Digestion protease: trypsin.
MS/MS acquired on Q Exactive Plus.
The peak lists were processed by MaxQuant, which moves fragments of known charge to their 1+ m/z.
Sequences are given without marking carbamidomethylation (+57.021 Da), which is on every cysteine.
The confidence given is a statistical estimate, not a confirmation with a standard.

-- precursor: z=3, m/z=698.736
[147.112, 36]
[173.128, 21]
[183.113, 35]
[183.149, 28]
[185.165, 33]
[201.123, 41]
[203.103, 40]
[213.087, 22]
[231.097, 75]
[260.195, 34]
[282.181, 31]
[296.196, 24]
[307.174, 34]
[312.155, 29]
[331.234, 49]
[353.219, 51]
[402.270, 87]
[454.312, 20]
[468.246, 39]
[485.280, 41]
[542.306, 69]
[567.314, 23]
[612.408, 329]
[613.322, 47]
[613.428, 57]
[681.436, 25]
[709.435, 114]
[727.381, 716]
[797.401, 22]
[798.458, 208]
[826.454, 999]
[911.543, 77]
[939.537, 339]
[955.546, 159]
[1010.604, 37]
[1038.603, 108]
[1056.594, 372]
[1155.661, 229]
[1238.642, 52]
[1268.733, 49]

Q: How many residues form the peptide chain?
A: Residue count: 21.

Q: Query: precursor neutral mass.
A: 2093.186 Da, found by subtracting 1.00728 from the m/z and multiplying the difference by 3.

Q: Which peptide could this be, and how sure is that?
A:
- RASGLGANVIVTEVDPIAALK (confidence 99%)

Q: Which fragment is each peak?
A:
147.112,y1
173.128,internal VT-CO
183.113,internal VT-H2O
201.123,internal VT
203.103,internal TE-CO
213.087,internal DP
231.097,internal TE
260.195,y2
282.181,internal PIA
307.174,b7 2+
312.155,internal VDP
331.234,y3
353.219,internal PIAA
402.270,y4
485.280,b5
542.306,b6
612.408,y6
727.381,b8
798.458,a9
826.454,b9
911.543,a10
939.537,b10
955.546,y9
1010.604,a11
1038.603,b11
1056.594,y10
1155.661,y11

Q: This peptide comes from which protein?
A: Adenosylhomocysteinase (ahcY1, A0A060HIF9), residues 238 to 258.

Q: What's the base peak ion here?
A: m/z 826.454 is identified as b9, representing the first 9 residues (RASGLGANV), charge 1+.

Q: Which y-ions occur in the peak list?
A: y1, y2, y3, y4, y6, y9, y10 and y11.

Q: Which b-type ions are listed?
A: b5, b6, b7, b8, b9, b10 and b11.